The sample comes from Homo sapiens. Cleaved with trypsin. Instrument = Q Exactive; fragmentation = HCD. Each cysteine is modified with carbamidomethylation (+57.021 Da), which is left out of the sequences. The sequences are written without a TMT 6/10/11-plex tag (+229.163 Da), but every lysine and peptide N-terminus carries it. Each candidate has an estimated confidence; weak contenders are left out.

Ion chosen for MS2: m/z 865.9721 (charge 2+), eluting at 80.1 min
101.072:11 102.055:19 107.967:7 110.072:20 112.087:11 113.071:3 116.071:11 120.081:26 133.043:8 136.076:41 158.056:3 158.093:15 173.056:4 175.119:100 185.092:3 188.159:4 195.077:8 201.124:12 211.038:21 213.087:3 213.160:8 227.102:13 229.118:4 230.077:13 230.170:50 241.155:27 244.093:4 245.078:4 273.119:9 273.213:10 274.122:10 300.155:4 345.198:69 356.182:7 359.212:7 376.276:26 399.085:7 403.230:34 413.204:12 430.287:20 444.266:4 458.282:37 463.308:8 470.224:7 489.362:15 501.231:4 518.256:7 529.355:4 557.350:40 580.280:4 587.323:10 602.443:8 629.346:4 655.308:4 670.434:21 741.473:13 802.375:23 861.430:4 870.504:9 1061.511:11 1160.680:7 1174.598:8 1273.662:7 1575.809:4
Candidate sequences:
- DIVIAETLEDLDR, probability 99%
PTMs: only the fixed ones
Monoisotopic mass: 1729.9301 Da
Bond coverage: 9 of 12
Protein match: Reticulocalbin-3 (RCN3, Q96D15)
Species: Homo sapiens
Order not fixed by the main ion series: T7-E9, L11-D12
Assignments: y1 = 175.119, b1 = 345.198, tag ion = 230.170, b3 = 557.350, b2 = 458.282, y3 = 403.230, b4 = 670.434, a2 = 430.287, imm(E) = 102.055, y1-17 = 158.093, b5 = 741.473, int(DL-28) = 201.124, imm(R-17) = 112.087, y9 = 1061.511, y2-17 = 273.119, int(IV) = 213.160, y10 = 1174.598, y4 = 518.256, y11 = 1273.662, a3 = 529.355, y4-17 = 501.231, y7 = 861.430, int(DL) = 229.118, int(ED) = 245.078